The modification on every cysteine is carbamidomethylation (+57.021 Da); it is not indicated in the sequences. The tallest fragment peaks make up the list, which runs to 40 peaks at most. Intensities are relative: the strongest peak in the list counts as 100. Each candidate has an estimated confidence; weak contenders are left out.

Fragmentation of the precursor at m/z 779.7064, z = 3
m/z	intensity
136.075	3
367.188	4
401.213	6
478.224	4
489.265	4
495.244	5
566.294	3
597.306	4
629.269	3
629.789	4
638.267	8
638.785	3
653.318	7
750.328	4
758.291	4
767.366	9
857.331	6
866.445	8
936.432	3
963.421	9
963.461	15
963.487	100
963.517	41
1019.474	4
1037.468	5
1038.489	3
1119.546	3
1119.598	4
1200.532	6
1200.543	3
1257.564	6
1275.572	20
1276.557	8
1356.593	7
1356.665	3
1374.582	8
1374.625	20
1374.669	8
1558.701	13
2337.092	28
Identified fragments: [(566.29, "y5+"), (653.32, "y6+"), (767.37, "y7+"), (866.45, "y8+"), (963.49, "y9+"), (1119.60, "y11+"), (1275.57, "b12+"), (1374.63, "b13+"), (478.22, "y4-NH3+"), (750.33, "y7-NH3+"), (401.21, "b4-H2O+"), (936.43, "b9-H2O+"), (1037.47, "b10-H2O+"), (1200.53, "b11-H2O+"), (1257.56, "b12-H2O+"), (1356.59, "b13-H2O+"), (136.08, "immonium Y")]
Candidates:
- FATVVM(+15.99)DSSTYGVPVNSAQGYK (prob. 90%)
Mods: oxidation on M6 | Chemical formula: C103H157N25O35S | Monoisotopic mass: 2336.0995 Da | Bonds covered: 7 of 21

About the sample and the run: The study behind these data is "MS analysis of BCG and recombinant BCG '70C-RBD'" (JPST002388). Experimental condition: organism: Mycobacterium bovis BCG; medium: Sauton medium; extract: SDS-PAGE gel band, in-gel trypsin digest. The protein sample was treated with trypsin for digestion. MS instrument: TripleTOF 5600.